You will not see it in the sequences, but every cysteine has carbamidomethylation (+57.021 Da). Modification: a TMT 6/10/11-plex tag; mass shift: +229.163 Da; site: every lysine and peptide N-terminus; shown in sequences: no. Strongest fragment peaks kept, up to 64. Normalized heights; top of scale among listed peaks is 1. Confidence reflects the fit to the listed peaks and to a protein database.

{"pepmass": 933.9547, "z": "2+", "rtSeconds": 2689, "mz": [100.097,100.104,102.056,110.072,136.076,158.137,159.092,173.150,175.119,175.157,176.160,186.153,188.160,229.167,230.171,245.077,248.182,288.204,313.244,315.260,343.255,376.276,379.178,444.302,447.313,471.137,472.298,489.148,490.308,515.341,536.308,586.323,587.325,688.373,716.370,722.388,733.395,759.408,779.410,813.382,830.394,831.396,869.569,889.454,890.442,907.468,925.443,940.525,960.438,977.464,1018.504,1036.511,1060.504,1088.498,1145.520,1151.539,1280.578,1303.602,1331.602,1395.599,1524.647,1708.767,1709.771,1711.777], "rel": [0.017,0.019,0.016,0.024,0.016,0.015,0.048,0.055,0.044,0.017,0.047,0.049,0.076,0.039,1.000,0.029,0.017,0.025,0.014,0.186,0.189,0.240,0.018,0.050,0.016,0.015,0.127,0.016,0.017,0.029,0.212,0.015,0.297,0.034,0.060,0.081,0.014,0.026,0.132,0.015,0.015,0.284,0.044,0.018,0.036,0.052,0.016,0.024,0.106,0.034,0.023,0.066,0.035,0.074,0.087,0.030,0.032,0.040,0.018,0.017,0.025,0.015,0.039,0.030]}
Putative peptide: IEDEDEQGWCK (very strong)
Modified residues: only the fixed ones | Molecular formula: C74[13C]8H125N17[15N]2O28S | Calculated mass: 1865.8871 Da | Error: +4.1 ppm | Matched intensity: 81% | Cleavages seen: 10 of 10 | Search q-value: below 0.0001 | Protein: Protein kinase C and casein kinase substrate in neurons protein 2 (Pacsin2, Q9WVE8) | Order not fixed by the main ion series: none
Annotation:
102.06: Imm-E
159.09: Imm-W
230.17: intact tag
245.08: int. ED
315.26: a1
343.26: b1
376.28: y1
444.30: a2
472.30: b2
489.15: int. EDED
536.31: y2
587.33: b3
688.37: a4
716.37: b4
722.39: y3
779.41: y4
813.38: b5-H2O
831.40: b5
890.44: y5-NH3
907.47: y5
925.44: prec-NH3++
960.44: b6
1018.50: y6-H2O
1036.51: y6
1060.50: a7
1088.50: b7
1145.52: b8
1151.54: y7
1280.58: y8
1303.60: a9
1331.60: b9
1395.60: y9
1524.65: y10

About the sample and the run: Organism: Mus musculus. Recorded for this sample: material: skeletal muscle. Proteolytic enzyme: trypsin. For these measurements the instrument was Q Exactive HF.